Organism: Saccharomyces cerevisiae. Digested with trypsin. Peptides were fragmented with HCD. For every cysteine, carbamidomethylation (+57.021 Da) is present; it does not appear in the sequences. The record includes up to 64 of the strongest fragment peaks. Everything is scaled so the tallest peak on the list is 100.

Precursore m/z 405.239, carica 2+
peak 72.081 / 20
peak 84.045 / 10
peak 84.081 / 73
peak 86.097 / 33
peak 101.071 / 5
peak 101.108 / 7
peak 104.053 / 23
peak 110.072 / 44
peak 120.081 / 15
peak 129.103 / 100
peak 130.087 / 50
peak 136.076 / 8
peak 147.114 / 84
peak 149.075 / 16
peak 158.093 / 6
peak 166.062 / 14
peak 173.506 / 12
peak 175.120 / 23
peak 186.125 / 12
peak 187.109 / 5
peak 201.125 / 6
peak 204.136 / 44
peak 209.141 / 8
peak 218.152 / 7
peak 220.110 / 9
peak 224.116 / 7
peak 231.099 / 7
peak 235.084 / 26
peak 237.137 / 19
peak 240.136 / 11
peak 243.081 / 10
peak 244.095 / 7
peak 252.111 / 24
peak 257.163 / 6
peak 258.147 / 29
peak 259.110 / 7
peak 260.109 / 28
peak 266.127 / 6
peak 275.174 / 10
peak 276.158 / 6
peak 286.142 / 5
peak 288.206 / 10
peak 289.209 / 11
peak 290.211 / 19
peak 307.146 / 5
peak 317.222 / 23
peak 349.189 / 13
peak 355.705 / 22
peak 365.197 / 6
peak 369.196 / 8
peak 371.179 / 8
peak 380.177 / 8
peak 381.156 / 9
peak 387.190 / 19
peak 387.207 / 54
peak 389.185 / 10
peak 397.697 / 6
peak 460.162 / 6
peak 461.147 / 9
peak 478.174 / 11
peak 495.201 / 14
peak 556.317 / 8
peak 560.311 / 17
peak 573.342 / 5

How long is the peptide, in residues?
Its length is 7 residues.

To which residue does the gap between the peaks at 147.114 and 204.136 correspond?
The peaks are 57.022 apart, matching glycine (G) with residue mass 57.021.

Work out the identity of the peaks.
- 147.114: y1
- 204.136: y2
- 573.342: y5
- 355.705: y6^2
- 237.137: b2
- 365.197: b3
- 129.103: y1-H2O
- 130.087: y1-NH3
- 186.125: y2-H2O
- 187.109: y2-NH3
- 556.317: y5-NH3
- 209.141: a2
- 72.081: imm V
- 84.045: imm Q-NH3
- 84.081: imm K-NH3
- 86.097: imm L/I
- 101.071: imm Q
- 101.108: imm K
- 110.072: imm H

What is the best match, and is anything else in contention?
VHQLQGK (highly likely)

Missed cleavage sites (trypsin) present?
Count: 0.

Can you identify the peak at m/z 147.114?
m/z 147.114 = y1; the last residue (K), charge 1+.

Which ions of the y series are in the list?
y1, y2, y5 and y6.